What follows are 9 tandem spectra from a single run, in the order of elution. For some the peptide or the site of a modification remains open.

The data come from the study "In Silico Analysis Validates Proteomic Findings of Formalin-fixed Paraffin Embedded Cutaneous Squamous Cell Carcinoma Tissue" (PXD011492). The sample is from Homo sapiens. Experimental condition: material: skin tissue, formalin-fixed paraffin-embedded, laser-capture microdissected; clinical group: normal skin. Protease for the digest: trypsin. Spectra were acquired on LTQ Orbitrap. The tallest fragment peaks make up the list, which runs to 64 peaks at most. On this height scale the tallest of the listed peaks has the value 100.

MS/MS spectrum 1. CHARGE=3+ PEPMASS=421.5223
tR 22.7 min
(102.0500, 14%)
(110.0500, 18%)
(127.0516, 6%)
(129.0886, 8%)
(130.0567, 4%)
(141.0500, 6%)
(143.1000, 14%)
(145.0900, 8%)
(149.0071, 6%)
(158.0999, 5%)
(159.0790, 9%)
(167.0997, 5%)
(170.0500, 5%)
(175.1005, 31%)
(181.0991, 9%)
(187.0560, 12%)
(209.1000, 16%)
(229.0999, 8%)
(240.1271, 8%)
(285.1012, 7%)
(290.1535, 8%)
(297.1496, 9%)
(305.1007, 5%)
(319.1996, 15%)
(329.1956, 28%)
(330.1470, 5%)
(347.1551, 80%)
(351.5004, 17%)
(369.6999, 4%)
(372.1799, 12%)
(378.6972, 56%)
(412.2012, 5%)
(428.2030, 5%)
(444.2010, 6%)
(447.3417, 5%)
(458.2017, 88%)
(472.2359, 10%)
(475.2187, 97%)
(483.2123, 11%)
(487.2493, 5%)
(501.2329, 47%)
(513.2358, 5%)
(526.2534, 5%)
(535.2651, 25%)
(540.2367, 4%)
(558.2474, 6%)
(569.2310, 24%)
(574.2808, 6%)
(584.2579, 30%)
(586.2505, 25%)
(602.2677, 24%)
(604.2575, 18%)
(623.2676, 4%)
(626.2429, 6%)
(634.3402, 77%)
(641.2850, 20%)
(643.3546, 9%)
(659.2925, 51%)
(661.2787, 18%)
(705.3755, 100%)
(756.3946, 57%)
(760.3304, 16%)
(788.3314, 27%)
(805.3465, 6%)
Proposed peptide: not identified

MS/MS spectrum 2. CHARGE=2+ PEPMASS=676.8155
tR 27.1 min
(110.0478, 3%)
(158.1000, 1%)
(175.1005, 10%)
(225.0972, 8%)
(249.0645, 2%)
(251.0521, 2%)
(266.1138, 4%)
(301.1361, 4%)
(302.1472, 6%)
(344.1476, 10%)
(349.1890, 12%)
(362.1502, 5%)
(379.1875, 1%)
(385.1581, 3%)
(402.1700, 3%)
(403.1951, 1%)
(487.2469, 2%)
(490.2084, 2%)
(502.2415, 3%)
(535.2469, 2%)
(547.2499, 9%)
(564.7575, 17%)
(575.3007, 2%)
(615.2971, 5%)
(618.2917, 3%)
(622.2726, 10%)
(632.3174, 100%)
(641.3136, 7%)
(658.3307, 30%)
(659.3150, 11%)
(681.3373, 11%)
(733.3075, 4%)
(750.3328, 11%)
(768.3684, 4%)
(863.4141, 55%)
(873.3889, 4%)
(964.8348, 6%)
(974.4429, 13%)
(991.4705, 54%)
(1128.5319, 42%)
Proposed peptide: SHHQLQSADSSR
Confidence: confident
Alternative assignments: none close
Mass error: -4.8 ppm
Share of listed intensity explained: 45%
Organism: Homo sapiens
Termini: one end was not made by the enzyme
Residues whose order the peaks leave open: S1-H2, A8-R12
Ions assigned: 225.10 -> b2; 344.15 -> b3-H2O; 362.15 -> b3; 490.21 -> b4; 535.25 -> y5; 622.27 -> y6; 733.31 -> y7-NH3; 750.33 -> y7; 863.41 -> y8; 974.44 -> y9-NH3; 991.47 -> y9; 1128.53 -> y10

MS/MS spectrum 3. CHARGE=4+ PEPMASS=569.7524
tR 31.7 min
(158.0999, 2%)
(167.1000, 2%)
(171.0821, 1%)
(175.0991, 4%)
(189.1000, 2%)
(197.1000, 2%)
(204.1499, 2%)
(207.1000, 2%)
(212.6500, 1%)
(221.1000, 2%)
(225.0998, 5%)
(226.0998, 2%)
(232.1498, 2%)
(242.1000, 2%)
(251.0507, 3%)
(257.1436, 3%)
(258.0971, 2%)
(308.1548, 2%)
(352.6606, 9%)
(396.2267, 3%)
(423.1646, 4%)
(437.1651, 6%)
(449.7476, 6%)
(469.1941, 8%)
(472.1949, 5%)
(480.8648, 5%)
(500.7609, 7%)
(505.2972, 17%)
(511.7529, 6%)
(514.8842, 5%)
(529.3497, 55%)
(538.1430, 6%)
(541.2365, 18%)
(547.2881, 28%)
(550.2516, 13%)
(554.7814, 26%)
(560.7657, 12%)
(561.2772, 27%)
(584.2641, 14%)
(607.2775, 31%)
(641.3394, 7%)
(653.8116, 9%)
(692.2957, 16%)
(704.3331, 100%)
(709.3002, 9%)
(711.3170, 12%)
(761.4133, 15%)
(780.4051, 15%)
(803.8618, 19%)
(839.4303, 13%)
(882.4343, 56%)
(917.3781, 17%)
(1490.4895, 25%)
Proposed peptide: HSTSQEGQDTIHGH[Carbamidomethyl]PGSSSGGR
Confidence: unlikely
Alternative assignments: HSTSQEGQDTIH[Carbamidomethyl]GHPGSSSGGR (unlikely)
Ions assigned for the first candidate: 197.10 -> a2; 225.10 -> b2; 541.24 -> b5; 550.25 -> y6; 607.28 -> y7; 653.81 -> y13 2+; 704.33 -> y8; 709.30 -> b7-H2O; 711.32 -> y14 2+; 803.86 -> y16 2+

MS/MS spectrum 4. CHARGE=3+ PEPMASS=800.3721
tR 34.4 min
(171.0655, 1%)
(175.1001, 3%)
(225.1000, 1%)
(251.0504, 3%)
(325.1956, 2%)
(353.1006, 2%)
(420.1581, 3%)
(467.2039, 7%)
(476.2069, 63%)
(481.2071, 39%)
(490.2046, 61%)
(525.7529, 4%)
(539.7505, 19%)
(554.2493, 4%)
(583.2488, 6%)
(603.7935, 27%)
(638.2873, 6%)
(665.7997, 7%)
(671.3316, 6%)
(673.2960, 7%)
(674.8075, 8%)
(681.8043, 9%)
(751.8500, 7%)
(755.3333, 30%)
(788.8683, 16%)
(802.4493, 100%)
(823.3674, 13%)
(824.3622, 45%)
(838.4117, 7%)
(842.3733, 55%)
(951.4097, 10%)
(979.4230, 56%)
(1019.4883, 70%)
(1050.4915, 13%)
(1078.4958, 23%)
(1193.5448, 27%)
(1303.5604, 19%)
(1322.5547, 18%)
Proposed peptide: SSHRDTASHVQSSPVQSDSSTAK
Confidence: probable
Alternative assignments: none close
Mass error: -6.8 ppm
Share of listed intensity explained: 54%
Organism: Homo sapiens
Termini: one end was not made by the enzyme
Residues whose order the peaks leave open: S1-D5, T6-A7, P14-V15, Q16-K23
Ions assigned: 481.21 -> b9-H2O 2+; 539.75 -> b10 2+; 583.25 -> b5; 638.29 -> b12-H2O 2+; 681.80 -> b13-H2O 2+; 755.33 -> b7; 788.87 -> b15 2+; 823.37 -> y8; 824.36 -> b8-H2O; 842.37 -> b8; 979.42 -> b9; 1019.49 -> y10; 1050.49 -> a10; 1078.50 -> b10; 1193.54 -> y12

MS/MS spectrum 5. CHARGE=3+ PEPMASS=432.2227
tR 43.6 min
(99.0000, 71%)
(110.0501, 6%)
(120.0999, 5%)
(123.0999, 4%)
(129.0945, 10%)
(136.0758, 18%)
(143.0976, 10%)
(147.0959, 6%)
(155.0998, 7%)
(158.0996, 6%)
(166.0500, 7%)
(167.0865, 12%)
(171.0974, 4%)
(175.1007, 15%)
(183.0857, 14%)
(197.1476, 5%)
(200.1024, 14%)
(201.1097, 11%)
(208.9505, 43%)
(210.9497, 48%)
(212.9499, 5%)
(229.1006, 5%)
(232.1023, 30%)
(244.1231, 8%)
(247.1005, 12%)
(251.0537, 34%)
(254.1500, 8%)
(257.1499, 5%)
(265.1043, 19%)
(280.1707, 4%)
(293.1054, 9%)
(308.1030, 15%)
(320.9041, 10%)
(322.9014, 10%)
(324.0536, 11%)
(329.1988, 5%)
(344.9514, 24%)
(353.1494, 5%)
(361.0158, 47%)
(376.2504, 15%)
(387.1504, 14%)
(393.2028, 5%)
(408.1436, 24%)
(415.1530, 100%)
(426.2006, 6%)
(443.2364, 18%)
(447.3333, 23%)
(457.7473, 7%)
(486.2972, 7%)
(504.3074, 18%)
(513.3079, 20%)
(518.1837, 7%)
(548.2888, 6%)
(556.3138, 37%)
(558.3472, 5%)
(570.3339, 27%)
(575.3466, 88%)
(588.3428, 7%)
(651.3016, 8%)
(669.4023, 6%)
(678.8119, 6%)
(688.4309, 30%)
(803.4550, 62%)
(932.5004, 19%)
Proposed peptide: AQYEDIAQK[Methyl]SK
Confidence: likely
Alternative assignments: AQYEDIAQKSK[Methyl] (unlikely)
Organism: Homo sapiens
Ions assigned for the first candidate: 136.08 -> imm Y; 200.10 -> b2; 376.25 -> y3; 457.75 -> y8-H2O 2+; 486.30 -> y4-H2O; 504.31 -> y4; 548.29 -> y9 2+; 575.35 -> y5; 688.43 -> y6; 803.46 -> y7; 932.50 -> y8

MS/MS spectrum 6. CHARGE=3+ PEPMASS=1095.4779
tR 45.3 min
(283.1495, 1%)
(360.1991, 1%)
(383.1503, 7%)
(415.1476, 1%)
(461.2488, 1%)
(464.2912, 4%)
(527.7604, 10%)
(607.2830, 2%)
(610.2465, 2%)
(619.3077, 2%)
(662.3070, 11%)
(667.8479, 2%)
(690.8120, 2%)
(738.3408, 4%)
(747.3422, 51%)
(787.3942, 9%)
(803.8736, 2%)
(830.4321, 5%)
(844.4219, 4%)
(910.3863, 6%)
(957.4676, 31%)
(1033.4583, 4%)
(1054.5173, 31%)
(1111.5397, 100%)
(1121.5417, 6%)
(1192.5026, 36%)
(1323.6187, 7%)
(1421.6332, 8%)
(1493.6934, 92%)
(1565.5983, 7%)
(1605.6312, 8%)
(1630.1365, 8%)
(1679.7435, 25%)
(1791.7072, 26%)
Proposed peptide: GPAGPP[Oxidation]GGP[Oxidation]GDKGDP[Oxidation]GEDGQP[Oxidation]GPDGPP[Oxidation]GPAGTTGQR
Confidence: unlikely
Alternative assignments: none close
Ions assigned: 360.20 -> y3; 383.15 -> P[Oxidation]GPD internal; 461.25 -> y4; 527.76 -> y11 2+; 607.28 -> b8; 619.31 -> y6; 662.31 -> y14 2+; 690.81 -> y15 2+; 738.34 -> y16-H2O 2+; 747.34 -> y16 2+; 787.39 -> y8; 844.42 -> y9; 957.47 -> y10; 1054.52 -> y11; 1111.54 -> y12; 1192.50 -> b14; 1323.62 -> y14; 1493.69 -> y16; 1791.71 -> b20

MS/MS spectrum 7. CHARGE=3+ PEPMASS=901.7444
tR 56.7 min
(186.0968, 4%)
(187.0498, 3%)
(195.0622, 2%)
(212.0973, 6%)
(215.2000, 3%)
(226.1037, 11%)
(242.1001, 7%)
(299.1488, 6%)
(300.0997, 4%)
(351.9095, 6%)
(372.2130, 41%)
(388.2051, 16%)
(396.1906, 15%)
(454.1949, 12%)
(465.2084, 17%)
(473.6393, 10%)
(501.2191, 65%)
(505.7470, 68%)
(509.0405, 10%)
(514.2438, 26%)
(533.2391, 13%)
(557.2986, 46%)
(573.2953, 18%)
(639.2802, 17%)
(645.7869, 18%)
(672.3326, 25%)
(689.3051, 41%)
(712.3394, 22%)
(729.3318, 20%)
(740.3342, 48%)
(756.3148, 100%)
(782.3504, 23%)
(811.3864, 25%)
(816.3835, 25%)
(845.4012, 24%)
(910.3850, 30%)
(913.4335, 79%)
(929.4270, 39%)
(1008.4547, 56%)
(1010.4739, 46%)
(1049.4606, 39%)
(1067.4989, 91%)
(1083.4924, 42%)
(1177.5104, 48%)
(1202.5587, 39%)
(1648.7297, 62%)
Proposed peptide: GAP[Oxidation]GDRGEPGPP[Oxidation]GP[Oxidation]AGFAGPP[Oxidation]GADGQPGAK
Confidence: unlikely
Alternative assignments: GAPGDRGEP[Oxidation]GPP[Oxidation]GP[Oxidation]AGFAGPP[Oxidation]GADGQPGAK (unlikely)
Ions assigned for the first candidate: 372.21 -> y4; 505.75 -> y11 2+; 557.30 -> y6; 645.79 -> b14 2+; 672.33 -> y7; 756.31 -> b8; 910.39 -> b10; 913.43 -> y10; 1010.47 -> y11; 1067.50 -> y12; 1177.51 -> b13

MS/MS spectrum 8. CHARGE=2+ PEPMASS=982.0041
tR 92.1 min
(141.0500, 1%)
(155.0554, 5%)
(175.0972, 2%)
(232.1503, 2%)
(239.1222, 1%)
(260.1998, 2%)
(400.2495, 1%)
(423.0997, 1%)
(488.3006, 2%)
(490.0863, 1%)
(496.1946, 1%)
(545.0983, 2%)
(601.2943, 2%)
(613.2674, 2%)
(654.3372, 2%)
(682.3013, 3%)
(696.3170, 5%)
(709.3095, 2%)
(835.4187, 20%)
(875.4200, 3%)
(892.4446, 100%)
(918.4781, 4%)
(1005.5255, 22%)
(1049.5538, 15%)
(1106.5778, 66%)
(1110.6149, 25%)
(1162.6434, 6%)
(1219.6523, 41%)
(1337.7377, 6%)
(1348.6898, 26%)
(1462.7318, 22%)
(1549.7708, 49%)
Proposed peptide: LATQSNEITIPVTFE[Carbamidomethyl]SR
Confidence: unlikely
Alternative assignments: none close
Ions assigned: 696.32 -> y5; 875.42 -> y7-NH3; 892.44 -> y7; 1005.53 -> y8; 1106.58 -> y9; 1219.65 -> y10; 1348.69 -> y11; 1462.73 -> y12; 1549.77 -> y13

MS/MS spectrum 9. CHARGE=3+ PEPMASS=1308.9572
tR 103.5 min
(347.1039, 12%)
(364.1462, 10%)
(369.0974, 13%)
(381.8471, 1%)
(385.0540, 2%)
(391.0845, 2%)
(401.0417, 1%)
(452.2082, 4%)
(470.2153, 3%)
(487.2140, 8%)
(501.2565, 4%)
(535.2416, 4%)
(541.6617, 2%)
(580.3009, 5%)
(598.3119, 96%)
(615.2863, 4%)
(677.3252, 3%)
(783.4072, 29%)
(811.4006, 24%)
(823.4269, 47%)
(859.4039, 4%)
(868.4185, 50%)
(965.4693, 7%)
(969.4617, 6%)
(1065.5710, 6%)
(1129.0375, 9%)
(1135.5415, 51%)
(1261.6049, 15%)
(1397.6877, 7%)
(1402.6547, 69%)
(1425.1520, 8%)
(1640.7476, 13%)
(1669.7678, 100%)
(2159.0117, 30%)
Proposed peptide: GRTGDAGPVGPP[Oxidation]GPP[Oxidation]GP[Oxidation]PGPP[Oxidation]GPPSAGFDFSFLPQPPQEK
Confidence: unlikely
Alternative assignments: GRTGDAGPVGPP[Oxidation]GP[Oxidation]PGPP[Oxidation]GPP[Oxidation]GPPSAGFDFSFLPQPPQEK (unlikely)
Ions assigned for the first candidate: 452.21 -> PPQE internal; 487.21 -> b5; 501.26 -> y4; 535.24 -> PP[Oxidation]GPP[Oxidation]G internal; 580.30 -> y5-H2O; 598.31 -> y5; 615.29 -> b7; 783.41 -> a9; 811.40 -> b9; 823.43 -> y7; 868.42 -> b10; 965.47 -> b11; 1065.57 -> y9-H2O; 1135.54 -> b13; 1402.65 -> b16; 1669.77 -> b19; 2159.01 -> y20